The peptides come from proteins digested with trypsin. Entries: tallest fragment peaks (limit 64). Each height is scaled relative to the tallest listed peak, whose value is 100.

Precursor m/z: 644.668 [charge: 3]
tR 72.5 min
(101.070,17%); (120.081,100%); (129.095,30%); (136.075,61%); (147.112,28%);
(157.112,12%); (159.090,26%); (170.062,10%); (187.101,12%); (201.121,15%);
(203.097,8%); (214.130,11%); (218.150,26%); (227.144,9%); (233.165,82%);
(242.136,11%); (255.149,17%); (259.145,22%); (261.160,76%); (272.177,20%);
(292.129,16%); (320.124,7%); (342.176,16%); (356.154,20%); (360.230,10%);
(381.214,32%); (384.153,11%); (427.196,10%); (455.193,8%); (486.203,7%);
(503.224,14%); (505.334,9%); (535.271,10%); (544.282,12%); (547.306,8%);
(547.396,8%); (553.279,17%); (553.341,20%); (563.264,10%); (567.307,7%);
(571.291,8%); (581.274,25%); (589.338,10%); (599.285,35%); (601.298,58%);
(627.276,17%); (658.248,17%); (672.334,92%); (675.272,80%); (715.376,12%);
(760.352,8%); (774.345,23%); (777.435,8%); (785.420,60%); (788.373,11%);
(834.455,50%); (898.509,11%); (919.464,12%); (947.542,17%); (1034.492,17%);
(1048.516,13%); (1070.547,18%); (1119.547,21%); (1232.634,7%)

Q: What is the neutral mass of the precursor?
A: (m/z − 1.00728) × 3 = 1930.982 Da.

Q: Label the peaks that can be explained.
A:
147.112,y1
218.150,y2
381.214,y3
544.282,y4
601.298,y5
672.334,y6
785.420,y7
898.509,y8
1070.547,y10
261.160,b2
360.230,b3
715.376,b7
919.464,b9
1034.492,b10
201.121,y2-NH3
233.165,a2
292.129,int. AGY
320.124,int. FGD
356.154,int. PSGN
384.153,int. GYY
455.193,int. AGYY
503.224,int. PSGNF
120.081,imm(F)
136.075,imm(Y)

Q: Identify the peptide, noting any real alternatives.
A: FIVPSGNFGDILAGYYAK
Confidence in the match: very high

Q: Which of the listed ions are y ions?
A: y1, y2, y3, y4, y5, y6, y7, y8 and y10.

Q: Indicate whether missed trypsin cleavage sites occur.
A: Zero.

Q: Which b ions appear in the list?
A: b2, b3, b7, b9 and b10.